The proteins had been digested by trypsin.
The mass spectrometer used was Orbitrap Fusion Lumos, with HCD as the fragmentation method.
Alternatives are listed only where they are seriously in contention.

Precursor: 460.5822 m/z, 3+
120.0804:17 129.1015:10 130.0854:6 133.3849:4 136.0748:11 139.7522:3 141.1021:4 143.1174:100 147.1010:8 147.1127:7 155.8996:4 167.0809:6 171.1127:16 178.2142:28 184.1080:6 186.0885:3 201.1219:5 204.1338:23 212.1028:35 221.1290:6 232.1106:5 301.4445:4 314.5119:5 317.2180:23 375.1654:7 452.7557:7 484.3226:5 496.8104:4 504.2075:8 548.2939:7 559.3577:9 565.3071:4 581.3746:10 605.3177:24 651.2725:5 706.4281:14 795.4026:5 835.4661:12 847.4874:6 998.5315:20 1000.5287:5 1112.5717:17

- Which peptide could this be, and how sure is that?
  GIPNYEFK(+114.04)LGK (high)

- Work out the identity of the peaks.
  147.1127 [y1+], 204.1338 [y2+], 317.2180 [y3+], 559.3577 [y4+], 706.4281 [y5+], 835.4661 [y6+], 998.5315 [y7+], 1112.5717 [y8+], 605.3177 [y9++], 171.1127 [b2+], 129.1015 [y1-H2O+], 130.0854 [y1-NH3+], 143.1174 [a2+], 184.1080 [PN-CO internal], 212.1028 [PN internal], 375.1654 [PNY internal], 504.2075 [PNYE internal], 651.2725 [PNYEF internal], 120.0804 [Imm-F], 136.0748 [Imm-Y]